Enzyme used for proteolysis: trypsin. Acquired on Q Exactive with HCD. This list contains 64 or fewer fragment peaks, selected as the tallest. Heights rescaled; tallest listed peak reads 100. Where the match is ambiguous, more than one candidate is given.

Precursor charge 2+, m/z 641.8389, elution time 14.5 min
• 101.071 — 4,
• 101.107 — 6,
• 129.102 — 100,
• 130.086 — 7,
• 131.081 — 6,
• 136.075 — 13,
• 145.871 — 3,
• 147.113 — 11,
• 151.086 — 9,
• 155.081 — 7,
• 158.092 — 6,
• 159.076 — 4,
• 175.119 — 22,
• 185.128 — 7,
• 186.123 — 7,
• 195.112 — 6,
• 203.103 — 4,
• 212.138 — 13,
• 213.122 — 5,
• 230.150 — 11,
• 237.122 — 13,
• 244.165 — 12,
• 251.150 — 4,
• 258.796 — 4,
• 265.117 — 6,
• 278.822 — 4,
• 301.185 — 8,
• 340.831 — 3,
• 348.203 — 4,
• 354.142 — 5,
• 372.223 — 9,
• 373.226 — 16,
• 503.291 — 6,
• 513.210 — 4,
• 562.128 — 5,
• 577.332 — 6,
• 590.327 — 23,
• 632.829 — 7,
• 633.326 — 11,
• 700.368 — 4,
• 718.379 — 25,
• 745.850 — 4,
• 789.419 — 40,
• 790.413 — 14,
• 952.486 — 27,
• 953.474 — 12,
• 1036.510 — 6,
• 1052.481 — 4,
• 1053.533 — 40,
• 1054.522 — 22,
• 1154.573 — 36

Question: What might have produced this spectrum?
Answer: {"KTTYAQSSQIR": 0.99}

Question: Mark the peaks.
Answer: 101.071 (imm. Q), 101.107 (a1), 136.075 (imm. Y), 158.092 (y1-NH3), 175.119 (y1), 203.103 (TT internal), 212.138 (b2-H2O), 213.122 (b2-NH3), 230.150 (b2), 237.122 (TY-CO internal), 265.117 (TY internal), 503.291 (y4), 590.327 (y5), 632.829 (precursor-H2O²⁺), 633.326 (precursor-NH3²⁺), 700.368 (y6-H2O), 718.379 (y6), 789.419 (y7), 952.486 (y8), 1036.510 (y9-NH3), 1053.533 (y9), 1154.573 (y10)